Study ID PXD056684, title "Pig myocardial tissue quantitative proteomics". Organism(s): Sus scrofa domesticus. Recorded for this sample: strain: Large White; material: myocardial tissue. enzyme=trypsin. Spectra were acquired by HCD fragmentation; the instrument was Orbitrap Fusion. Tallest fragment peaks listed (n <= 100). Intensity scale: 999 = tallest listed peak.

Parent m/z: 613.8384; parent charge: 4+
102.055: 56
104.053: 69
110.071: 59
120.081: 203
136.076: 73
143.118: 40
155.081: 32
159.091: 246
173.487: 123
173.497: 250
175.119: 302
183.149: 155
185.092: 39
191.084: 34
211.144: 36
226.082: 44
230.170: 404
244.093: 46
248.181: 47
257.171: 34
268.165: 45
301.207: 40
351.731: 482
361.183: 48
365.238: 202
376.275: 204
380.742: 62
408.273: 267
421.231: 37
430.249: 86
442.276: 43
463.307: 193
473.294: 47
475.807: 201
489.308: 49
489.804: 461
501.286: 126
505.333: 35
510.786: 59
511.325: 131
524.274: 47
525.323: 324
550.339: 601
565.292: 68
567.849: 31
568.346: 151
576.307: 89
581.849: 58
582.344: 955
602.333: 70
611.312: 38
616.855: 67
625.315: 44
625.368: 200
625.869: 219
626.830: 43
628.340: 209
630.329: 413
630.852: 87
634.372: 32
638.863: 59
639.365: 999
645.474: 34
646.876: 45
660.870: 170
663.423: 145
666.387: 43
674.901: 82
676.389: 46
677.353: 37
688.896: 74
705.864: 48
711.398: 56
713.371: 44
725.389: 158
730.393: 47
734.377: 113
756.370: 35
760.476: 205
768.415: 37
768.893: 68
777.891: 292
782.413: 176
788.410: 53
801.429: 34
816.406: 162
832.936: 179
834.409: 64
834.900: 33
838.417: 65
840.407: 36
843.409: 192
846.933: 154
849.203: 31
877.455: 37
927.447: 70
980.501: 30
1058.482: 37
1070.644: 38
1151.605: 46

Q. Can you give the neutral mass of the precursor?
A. Result 2451.324 Da; calc: (m/z − 1.00728) × 4.

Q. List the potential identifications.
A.
1. (+229.16)-AEAEWFK(+229.16)ENEPLSSK(+229.16) (very strong, 99%)

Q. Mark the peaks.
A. y1 at 376.28 | y2 at 463.31 | y3 at 550.34 | y4 at 663.42 | y5 at 760.48 | y5 2+ at 380.74 | b1 at 301.21 | b2 at 430.25 | b3 at 501.29 | b4 at 630.33 | b5 at 816.41 | b7 2+ at 660.87 | b8 2+ at 725.39 | b9 2+ at 782.41 | b10 2+ at 846.93 | b10-NH3 2+ at 838.42 | a3 at 473.29 | a4 at 602.33 | a5 at 788.41 | int(FK(+229.16)E) at 634.37 | int(K(+229.16)ENE) at 730.39 | E immonium at 102.06 | F immonium at 120.08 | W immonium at 159.09 | whole tag at 230.17

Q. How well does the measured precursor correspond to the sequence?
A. Theoretical m/z = 613.8386, thus error = -0.4 ppm.

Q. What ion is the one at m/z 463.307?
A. The peak at m/z 463.307 belongs to y2, i.e. the last 2 residues (SK), charge 1+.

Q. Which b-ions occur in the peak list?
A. b1, b2, b3, b4, b5, b7, b8, b9 and b10.